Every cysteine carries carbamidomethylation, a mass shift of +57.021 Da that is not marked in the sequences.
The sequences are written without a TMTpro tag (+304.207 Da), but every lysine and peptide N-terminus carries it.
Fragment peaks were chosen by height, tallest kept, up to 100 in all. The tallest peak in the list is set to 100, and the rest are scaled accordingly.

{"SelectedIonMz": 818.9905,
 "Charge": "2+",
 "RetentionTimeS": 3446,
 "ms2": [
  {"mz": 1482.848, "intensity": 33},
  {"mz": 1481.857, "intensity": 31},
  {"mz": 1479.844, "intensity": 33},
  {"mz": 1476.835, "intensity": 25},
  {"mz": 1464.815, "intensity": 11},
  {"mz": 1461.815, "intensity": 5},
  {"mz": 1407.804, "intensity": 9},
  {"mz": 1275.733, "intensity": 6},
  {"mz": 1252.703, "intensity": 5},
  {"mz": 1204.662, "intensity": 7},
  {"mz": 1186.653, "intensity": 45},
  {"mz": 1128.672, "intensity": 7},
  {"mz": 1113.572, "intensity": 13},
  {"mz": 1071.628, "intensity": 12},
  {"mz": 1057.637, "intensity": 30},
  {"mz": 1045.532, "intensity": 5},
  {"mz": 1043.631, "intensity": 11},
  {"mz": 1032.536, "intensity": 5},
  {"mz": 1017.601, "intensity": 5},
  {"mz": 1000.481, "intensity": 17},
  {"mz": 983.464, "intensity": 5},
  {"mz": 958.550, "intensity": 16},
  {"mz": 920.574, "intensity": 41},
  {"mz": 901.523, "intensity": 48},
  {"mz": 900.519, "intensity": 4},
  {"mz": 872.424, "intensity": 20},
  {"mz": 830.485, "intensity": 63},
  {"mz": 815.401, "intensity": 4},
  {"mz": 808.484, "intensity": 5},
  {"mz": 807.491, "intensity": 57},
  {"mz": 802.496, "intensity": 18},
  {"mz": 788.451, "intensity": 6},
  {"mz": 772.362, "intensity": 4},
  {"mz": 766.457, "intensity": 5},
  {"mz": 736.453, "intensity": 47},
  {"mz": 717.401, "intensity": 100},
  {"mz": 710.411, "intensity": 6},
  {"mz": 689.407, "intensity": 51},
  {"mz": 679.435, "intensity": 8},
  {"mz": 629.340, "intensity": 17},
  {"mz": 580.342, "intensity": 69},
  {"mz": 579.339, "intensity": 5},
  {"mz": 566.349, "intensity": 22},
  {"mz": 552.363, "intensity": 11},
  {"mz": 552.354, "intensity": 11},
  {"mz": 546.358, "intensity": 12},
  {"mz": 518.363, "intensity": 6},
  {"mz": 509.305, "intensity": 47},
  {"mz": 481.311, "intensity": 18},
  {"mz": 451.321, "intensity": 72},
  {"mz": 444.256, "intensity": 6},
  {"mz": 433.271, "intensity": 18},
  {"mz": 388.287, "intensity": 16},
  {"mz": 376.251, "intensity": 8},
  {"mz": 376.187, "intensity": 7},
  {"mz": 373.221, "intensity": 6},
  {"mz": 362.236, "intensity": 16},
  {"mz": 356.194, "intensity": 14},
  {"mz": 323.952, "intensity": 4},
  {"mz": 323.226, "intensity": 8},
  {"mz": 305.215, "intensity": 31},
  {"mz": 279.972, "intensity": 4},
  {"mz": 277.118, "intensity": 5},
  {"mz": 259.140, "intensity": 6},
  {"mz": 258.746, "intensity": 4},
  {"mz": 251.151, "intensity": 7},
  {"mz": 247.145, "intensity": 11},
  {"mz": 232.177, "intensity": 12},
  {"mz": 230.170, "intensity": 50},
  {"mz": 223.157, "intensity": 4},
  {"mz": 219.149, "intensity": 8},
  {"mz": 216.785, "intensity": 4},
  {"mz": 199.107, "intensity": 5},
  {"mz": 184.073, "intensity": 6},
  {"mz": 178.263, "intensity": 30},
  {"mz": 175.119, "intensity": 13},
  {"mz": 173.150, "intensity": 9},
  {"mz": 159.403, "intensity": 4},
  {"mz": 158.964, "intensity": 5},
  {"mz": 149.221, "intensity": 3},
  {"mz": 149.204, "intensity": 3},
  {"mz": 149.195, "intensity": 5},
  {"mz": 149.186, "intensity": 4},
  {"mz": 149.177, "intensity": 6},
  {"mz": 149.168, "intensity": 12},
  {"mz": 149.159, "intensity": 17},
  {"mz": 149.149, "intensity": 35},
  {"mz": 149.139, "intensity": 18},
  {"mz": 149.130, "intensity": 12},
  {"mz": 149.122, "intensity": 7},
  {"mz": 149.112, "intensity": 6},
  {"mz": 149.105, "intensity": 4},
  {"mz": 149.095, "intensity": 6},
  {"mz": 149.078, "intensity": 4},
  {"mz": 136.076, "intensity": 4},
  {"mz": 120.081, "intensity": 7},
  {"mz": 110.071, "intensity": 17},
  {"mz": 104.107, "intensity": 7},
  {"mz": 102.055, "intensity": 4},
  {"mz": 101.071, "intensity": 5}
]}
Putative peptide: GFAHLAGLDK [almost certain]
Modifications: only the fixed ones
Monoisotopic mass: 1635.9594 Da
Precursor error: +4.3 ppm
Backbone bonds with an ion: 9 of 9
Source protein: NADH dehydrogenase [ubiquinone] iron-sulfur protein 2, mitochondrial (Ndufs2, Q91WD5)
Taxon: Mus musculus
Residues whose order the peaks leave open: none
Fragment assignments:
110.071  Imm-H
120.081  Imm-F
223.157  HL-CO internal
251.151  HL internal
305.215  cleaved tag
362.236  b1
451.321  y1
481.311  a2
509.305  b2
566.349  y2
580.342  b3
679.435  y3
689.407  a4
717.401  b4
736.453  y4
802.496  a5
807.491  y5
830.485  b5
901.523  b6
920.574  y6
958.550  b7
1043.631  a8
1057.637  y7
1071.628  b8
1128.672  y8
1186.653  b9
1275.733  y9

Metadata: The sample comes from Mus musculus. Sample conditions: material: heart. Enzyme: trypsin. Precursors were fragmented using HCD; instrument: Orbitrap Fusion Lumos.